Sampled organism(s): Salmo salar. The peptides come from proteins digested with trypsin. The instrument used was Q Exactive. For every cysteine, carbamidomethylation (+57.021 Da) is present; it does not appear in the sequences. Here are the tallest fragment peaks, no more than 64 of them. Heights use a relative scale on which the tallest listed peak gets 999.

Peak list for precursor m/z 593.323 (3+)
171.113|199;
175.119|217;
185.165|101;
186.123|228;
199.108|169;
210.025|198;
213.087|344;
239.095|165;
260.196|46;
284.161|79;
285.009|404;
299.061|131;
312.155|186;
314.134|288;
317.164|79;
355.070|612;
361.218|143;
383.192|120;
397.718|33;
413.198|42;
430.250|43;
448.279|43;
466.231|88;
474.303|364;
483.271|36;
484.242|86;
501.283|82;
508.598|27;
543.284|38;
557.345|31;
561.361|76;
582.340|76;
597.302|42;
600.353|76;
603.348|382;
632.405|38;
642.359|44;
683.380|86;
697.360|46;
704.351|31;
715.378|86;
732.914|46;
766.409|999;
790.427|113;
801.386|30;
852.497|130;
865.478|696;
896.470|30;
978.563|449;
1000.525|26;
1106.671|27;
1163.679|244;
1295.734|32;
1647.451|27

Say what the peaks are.
171.113 = a2 | 175.119 = y1 | 186.123 = internal GK | 199.108 = b2 | 213.087 = internal PD | 312.155 = internal PDV | 314.134 = b3 | 317.164 = internal MGK | 361.218 = y3 | 383.192 = internal PDVA | 413.198 = b4 | 430.250 = internal MGKL | 466.231 = b5-H2O | 474.303 = y4 | 484.242 = b5 | 582.340 = y10++ | 603.348 = y5 | 683.380 = y12++ | 732.914 = y13++ | 766.409 = y6 | 790.427 = y14++ | 865.478 = y7 | 978.563 = y8 | 1106.671 = y9 | 1163.679 = y10

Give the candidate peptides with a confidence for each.
1) TPDVAMGKLVYEISVR (confidence 99%)

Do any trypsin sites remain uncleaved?
Yes; the enzyme missed 1, after K8.

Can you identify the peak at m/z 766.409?
m/z 766.409 is identified as y6, representing the last 6 residues (YEISVR), charge 1+.